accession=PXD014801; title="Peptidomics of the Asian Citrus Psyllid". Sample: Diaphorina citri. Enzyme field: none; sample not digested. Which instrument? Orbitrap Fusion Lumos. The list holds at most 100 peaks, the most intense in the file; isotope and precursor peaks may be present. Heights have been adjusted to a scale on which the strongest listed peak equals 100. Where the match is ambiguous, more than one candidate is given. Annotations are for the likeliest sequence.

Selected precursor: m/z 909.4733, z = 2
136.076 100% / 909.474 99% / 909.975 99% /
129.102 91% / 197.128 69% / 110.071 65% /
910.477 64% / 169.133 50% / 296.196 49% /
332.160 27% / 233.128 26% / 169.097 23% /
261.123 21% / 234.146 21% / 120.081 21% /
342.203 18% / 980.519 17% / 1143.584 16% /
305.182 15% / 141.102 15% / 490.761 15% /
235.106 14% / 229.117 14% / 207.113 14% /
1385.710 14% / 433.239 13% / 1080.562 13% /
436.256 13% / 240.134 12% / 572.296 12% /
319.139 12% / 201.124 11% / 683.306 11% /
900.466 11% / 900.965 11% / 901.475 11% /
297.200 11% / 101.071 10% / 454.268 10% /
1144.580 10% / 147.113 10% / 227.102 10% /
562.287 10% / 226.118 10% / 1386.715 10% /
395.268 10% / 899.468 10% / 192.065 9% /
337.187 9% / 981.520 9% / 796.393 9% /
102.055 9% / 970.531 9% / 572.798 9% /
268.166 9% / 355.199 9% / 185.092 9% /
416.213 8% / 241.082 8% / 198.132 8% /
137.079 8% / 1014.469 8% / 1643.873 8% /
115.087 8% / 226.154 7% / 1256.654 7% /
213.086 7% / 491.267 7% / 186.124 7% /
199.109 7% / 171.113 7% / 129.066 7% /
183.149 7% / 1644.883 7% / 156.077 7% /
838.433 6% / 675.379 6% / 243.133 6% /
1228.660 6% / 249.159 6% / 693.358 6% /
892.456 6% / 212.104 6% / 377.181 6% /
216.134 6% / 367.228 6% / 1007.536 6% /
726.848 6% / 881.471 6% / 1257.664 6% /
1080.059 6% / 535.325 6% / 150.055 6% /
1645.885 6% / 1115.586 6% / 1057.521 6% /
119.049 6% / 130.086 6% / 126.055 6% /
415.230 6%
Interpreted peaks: 101.071 [Q immonium], 102.055 [E immonium], 129.102 [y1-18], 130.086 [y1-17], 136.076 [Y immonium], 137.079 [Y immonium+i], 147.113 [y1], 216.134 [y2-18], 226.118 [b2], 234.146 [y2], 305.182 [y3], 342.203 [int. DLI], 415.230 [y4-18], 416.213 [y4-17], 433.239 [y4], 490.761 [b9^2], 491.267 [b9^2+i], 562.287 [y5], 572.296 [b10^2], 572.798 [b10^2+i], 675.379 [y6], 683.306 [b6], 693.358 [b12^2], 796.393 [b7], 838.433 [y7], 892.456 [b8-17], 900.466 [prec-18^2], 900.965 [prec-18^2+i], 909.474 [prec^2], 909.975 [prec^2+i], 910.477 [prec^2+2i], 980.519 [b9], 981.520 [b9+i], 1115.586 [a10], 1143.584 [b10], 1144.580 [b10+i], 1256.654 [b11], 1257.664 [b11+i], 1385.710 [b12], 1386.715 [b12+i]
Peptide candidates:
1. PQERGDLIAYLEQASK [high]
Monoisotopic mass: 1816.9319 Da | Error: +0.1 ppm | Bond coverage: 10 of 15 | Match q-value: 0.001 | Source protein: Cytochrome c (LOC103507048, A0A1S3CX88) | Taxon: Diaphorina citri | Measured neutral mass: 1816.932 Da